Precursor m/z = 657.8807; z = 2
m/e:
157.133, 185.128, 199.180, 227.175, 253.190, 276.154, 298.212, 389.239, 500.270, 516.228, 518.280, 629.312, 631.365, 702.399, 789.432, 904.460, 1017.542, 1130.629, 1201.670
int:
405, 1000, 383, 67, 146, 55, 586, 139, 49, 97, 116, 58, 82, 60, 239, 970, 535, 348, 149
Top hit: IALIN[Deamidated]SALEIEK (prob. 0.99)
Modified residues: deamidation on N5
Molecular formula: C59H103N13O20
Monoisotopic mass: 1313.7442 Da
Precursor error: +2.0 ppm
Cleavages seen: 10 of 11
Precursor neutral mass: 1313.747 Da
Matched peaks:
157.133	a2
185.128	b2
199.180	LI-CO internal
227.175	LI internal
276.154	y2
298.212	b3
389.239	y3
500.270	y4-H2O
518.280	y4
631.365	y5
702.399	y6
789.432	y7
904.460	y8
1017.542	y9
1130.629	y10
1201.670	y11

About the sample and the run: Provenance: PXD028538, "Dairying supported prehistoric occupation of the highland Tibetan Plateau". Recorded for this sample: extract: SP3 protein extraction, tryptic peptides. The enzyme used for digestion was trypsin. Instrument | Q Exactive.